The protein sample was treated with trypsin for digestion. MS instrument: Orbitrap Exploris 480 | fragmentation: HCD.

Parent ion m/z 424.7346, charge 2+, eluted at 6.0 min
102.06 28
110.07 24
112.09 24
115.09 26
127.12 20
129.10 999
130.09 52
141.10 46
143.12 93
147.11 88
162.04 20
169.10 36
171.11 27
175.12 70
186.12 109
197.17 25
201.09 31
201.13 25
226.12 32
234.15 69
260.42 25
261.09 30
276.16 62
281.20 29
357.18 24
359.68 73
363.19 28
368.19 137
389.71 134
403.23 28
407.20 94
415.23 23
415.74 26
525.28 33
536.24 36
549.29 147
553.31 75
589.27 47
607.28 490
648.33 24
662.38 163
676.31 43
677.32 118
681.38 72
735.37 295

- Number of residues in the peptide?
  It has 7 residues.

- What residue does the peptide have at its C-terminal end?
  K = lysine.

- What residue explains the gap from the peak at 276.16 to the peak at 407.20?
  gap=131.04; residue=methionine (M); residue mass=131.04

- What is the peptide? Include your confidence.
  #1 IKAEMEK	0.99

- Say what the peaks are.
  y1+ = 147.11, y2+ = 276.16, y3+ = 407.20, y4+ = 536.24, y5+ = 607.28, y6+ = 735.37, y6++ = 368.19, y1-H2O+ = 129.10, y1-NH3+ = 130.09, y5-H2O+ = 589.27, y6-NH3++ = 359.68, immonium E = 102.06

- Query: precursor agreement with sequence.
  The m/z should be 424.7309 in theory, so the error is +8.6 ppm.

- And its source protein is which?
  M20/DapE protein YgeY (DEACI_0290, A0A8S0W5B2), residues 41 to 47.

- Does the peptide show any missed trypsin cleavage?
  Yes, 1; the enzyme did not cut after K2.

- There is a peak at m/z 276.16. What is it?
  The signal at m/z 276.16 is annotated y2+: the last 2 residues (EK), charge 1+.